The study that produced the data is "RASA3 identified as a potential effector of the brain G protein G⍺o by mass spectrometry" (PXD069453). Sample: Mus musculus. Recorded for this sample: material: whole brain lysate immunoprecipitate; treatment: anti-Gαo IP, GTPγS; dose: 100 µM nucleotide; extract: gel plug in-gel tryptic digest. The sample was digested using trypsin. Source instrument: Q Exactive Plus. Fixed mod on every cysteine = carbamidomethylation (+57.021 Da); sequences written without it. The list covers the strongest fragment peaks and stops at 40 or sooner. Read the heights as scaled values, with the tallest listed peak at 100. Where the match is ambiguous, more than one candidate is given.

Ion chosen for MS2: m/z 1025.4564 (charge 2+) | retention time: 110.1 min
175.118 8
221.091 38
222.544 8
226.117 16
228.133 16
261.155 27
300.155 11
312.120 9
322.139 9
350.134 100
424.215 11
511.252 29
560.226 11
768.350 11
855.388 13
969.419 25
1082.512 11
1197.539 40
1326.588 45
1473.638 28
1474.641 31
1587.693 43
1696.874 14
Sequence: YGEINFEDLNSEQSYNK (confidence 99%)
Modifications: none | Formula: C89H128N22O34 | Precursor error: +0.9 ppm | Backbone bonds with an ion: 13 of 16 | Source protein: Retinol dehydrogenase 14 (Rdh14, Q9ERI6) | Location: 195-211 | Protein's organism: Mus musculus | Stretches of unproven order: Y1-G2, E12-Q13, N16-K17
Peak annotations:
- y2, 261.16
- y3, 424.22
- y4, 511.25
- y6, 768.35
- y7, 855.39
- y8, 969.42
- y9, 1082.51
- y10, 1197.54
- y11, 1326.59
- y12, 1473.64
- y13, 1587.69
- b2, 221.09
- b3, 350.13
- b5-NH3, 560.23
- a3, 322.14
- internal IN, 228.13
- internal GEI, 300.16
- y12 M+1, 1474.64